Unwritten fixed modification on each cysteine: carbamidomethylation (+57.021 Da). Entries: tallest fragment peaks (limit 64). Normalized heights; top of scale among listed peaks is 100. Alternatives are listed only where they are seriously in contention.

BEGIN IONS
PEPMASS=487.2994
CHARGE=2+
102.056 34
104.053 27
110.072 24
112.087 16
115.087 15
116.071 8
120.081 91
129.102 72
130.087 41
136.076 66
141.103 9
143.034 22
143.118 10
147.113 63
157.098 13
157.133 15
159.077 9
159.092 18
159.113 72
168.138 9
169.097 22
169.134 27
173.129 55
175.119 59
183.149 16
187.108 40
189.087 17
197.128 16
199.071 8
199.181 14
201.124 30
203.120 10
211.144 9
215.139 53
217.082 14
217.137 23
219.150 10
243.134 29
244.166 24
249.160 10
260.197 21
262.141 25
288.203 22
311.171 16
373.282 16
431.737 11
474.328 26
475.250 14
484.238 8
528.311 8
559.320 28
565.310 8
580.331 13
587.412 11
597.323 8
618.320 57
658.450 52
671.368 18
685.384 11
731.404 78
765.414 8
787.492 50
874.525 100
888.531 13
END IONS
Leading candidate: VSEALTLLK
Estimated probability: 0.99
PTMs: none; Calculated mass: 972.5855 Da; Precursor error: -1.3 ppm; Bonds covered: 8 of 8; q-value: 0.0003; Protein's organism: Trypanosoma brucei; Precursor neutral mass: 972.584 Da; Order not fixed by the main ion series: none
Annotation: 874.53 (y8) | 129.10 (y1-18) | 159.11 (a2) | 147.11 (y1) | 658.45 (y6) | 787.49 (y7) | 130.09 (y1-17) | 187.11 (b2) | 102.06 (imm. E) | 474.33 (y4) | 169.10 (b2-18) | 260.20 (y2) | 373.28 (y3) | 587.41 (y5)

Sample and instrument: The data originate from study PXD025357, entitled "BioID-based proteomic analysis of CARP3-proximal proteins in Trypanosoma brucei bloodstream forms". Sample source (organism): Trypanosoma brucei. The sample: material: cells; time: bloodstream form. The peptides come from proteins digested with trypsin. Spectra from Q Exactive. Peaks come from MaxQuant's processed lists, in which most multiply charged fragments are given as 1+.